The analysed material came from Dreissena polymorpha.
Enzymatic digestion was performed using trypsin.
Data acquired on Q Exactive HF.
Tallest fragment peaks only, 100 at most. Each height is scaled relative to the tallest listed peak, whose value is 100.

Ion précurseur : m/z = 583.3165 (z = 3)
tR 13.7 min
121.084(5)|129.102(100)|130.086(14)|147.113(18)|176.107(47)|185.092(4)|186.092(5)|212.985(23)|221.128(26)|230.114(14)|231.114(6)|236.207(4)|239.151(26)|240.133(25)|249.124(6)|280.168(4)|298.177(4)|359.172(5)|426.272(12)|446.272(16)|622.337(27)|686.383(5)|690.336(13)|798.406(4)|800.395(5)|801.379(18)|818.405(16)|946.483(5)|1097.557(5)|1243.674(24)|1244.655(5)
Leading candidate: FTQKPSLKQEDNGKK [confident, 99%]
Molecular formula: C76H126N22O25
Monoisotopic mass: 1746.9264 Da
Explained intensity: 68%
Backbone bonds with an ion: 7 of 14
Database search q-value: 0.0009
Species: Dreissena polymorpha
Measured neutral mass: 1746.928 Da
Order taken from the database: F1-T2, P5-K8, E10-D11, N12-K14
Assignments: y1-H2O at 129.102; y1-NH3 at 130.086; y1 at 147.113; internal-PS at 185.092; a2 at 221.128; internal-TQ at 230.114; b2-H2O at 231.114; b2 at 249.124; internal-PSL-H2O at 280.168; internal-PSL at 298.177; b3-H2O at 359.172; internal-KPSL at 426.272; y4 at 446.272; y11++ at 622.337; y12++ at 686.383; y6 at 690.336; y7-H2O at 800.395; y7-NH3 at 801.379; y7 at 818.405; y11 at 1243.674